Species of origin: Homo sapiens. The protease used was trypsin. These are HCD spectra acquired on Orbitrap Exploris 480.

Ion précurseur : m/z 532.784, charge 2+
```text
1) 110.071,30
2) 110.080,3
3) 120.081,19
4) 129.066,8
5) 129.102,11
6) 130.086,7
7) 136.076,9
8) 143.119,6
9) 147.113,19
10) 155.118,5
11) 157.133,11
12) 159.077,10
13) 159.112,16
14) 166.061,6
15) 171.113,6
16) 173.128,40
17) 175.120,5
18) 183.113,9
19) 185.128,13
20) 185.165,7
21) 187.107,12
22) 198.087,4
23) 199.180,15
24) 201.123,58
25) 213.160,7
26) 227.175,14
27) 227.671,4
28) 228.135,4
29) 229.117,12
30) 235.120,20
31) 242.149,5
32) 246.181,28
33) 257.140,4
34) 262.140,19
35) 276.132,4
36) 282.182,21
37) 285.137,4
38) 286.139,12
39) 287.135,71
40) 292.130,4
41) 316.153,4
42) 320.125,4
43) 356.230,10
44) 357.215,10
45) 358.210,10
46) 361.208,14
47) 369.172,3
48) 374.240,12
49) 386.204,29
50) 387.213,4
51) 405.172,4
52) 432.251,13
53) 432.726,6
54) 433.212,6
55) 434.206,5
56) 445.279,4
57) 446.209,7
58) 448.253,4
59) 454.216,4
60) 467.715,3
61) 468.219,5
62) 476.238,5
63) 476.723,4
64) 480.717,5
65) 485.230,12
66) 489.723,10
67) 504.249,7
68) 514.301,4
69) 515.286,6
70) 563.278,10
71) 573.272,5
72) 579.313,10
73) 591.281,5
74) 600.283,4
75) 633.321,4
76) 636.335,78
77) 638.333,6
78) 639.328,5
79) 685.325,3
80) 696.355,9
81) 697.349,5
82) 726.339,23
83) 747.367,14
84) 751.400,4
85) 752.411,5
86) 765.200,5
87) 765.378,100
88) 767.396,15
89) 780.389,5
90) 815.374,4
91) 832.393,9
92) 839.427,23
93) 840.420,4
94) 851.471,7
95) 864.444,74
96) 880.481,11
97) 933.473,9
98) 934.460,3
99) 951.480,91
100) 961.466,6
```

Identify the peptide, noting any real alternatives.
  LSVEGFAVDK (confidence 0.99)

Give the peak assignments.
147.113 [y1 +K], 262.140 [y2 +D], 361.208 [y3 +V], 579.313 [y5 +FA], 636.335 [y6 +G], 765.378 [y7 +E], 864.444 [y8 +V], 432.726 [y8^2], 951.480 [y9 +S], 476.238 [y9^2], 201.123 [b2 +LS], 633.321 [b6], 129.102 [y1-H2O], 130.086 [y1-NH3], 747.367 [y7-H2O], 933.473 [y9-H2O], 934.460 [y9-NH3], 183.113 [b2-H2O], 282.182 [b3-H2O], 173.128 [a2], 143.119 [int AV-CO], 159.112 [int SV-CO], 171.113 [int AV], 187.107 [int SV], 229.117 [int VE], 276.132 [int GFA], 286.139 [int VEG], 120.081 [immonium F]